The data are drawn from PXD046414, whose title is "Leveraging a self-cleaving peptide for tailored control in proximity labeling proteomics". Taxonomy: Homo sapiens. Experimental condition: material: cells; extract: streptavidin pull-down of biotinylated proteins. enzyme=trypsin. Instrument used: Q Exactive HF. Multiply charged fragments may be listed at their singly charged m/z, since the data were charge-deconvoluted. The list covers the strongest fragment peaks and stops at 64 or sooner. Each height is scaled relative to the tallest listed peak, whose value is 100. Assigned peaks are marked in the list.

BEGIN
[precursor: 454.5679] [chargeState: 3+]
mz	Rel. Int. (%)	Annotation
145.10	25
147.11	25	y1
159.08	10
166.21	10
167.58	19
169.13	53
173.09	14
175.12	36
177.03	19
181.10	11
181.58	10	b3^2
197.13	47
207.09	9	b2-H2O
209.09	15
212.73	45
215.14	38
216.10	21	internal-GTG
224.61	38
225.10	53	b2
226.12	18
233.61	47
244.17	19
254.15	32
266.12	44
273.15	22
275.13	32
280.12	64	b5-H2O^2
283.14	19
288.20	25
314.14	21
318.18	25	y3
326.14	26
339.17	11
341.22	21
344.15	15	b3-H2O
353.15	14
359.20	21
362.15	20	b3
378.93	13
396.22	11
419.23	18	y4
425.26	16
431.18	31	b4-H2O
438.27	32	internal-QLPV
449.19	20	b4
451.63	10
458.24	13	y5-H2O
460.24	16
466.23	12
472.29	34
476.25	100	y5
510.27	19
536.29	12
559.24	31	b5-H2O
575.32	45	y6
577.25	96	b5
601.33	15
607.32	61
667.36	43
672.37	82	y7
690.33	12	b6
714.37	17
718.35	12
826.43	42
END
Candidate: HSHSQLPVGTGNK (near certain, 99%)
Formula: C57H92N20O19 | Error: -2.1 ppm | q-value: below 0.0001 | Taxon: Homo sapiens | Neutral mass: 1360.682 Da | Order taken from the database: H1-S2, G11-N12